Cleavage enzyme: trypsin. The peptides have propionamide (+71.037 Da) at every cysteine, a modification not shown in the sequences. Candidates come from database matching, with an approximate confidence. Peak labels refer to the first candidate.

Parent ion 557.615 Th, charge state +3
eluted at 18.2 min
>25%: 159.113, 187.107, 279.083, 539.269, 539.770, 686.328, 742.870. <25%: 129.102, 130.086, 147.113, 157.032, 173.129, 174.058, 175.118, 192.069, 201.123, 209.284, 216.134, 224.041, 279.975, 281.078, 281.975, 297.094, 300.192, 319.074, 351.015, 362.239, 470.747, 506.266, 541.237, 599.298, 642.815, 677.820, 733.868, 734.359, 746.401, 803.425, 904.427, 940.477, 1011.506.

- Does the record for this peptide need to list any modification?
  No, none.

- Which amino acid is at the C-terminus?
  Lysine [K].

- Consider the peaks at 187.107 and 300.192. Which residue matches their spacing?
  For a gap of 113.085, the match is leucine or isoleucine (L/I), with residue mass 113.084.

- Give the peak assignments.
  y1-H2O at 129.102; y1-NH3 at 130.086; y1 at 147.113; a2 at 159.113; internal-IS-CO at 173.129; b2 at 187.107; internal-IS at 201.123; internal-SK at 216.134; b3 at 300.192; y3 at 362.239; y9++ at 470.747; y10++ at 506.266; y12++ at 599.298; y13++ at 642.815; y14-NH3++ at 677.820; y14++ at 686.328; y15-H2O++ at 733.868; y15-NH3++ at 734.359; y15++ at 742.870; y7 at 746.401; y8 at 803.425; y9 at 940.477

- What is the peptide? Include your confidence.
  SVISSADAHGGPTESKK
Probability correct: 0.99

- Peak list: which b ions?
  b2 and b3.

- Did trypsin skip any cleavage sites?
  1 in total, after K16.

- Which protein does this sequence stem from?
  Zinc finger protein 638 (Znf638, Q61464), residues 353 to 369 (shared; other genes: 1).